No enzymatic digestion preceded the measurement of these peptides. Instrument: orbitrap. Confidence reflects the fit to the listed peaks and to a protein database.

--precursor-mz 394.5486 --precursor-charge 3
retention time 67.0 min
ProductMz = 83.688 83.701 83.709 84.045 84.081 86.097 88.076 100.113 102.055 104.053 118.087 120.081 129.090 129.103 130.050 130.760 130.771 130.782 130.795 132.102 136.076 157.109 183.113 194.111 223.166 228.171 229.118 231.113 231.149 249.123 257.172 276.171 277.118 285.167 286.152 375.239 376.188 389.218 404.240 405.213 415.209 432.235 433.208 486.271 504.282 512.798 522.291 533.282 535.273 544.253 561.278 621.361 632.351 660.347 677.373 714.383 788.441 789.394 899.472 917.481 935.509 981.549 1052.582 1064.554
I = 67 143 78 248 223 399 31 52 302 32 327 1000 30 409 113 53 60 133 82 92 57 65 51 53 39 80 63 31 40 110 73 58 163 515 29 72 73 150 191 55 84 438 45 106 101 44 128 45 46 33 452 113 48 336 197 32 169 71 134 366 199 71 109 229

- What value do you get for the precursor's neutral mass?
  1180.624 Da; that is (m/z − 1.00728) times 3.

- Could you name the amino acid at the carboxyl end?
  Residue: valine (V).

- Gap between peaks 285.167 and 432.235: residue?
  The observed gap, 147.068, agrees with the residue mass of phenylalanine (F), 147.068.

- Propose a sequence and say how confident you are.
  RQFEVKFEV (prob. 99%)

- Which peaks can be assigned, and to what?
  - imm. E-H2O, 84.045
- imm. K-NH3, 84.081
- imm. E, 102.055
- y_1, 118.087
- imm. F, 120.081
- internal VK, 228.171
- y_2-H2O, 229.118
- internal FE-CO, 249.123
- a_2, 257.172
- internal KF, 276.171
- internal FE, 277.118
- b_2, 285.167
- internal VKF, 375.239
- y_3-H2O, 376.188
- a_3, 404.240
- internal KFE, 405.213
- b_3-NH3, 415.209
- b_3, 432.235
- y_4-H2O, 504.282
- y_4, 522.291
- a_4, 533.282
- b_4-NH3, 544.253
- b_4, 561.278
- y_5, 621.361
- a_5, 632.351
- b_5, 660.347
- b_6, 788.441
- b_7, 935.509
- b_8, 1064.554

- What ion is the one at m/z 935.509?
  The ion b_7 accounts for m/z 935.509: the first 7 residues (RQFEVKF), charge 1+.

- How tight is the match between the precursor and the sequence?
  The theoretical value, m/z 394.5486, yields a relative error of -0.1 ppm.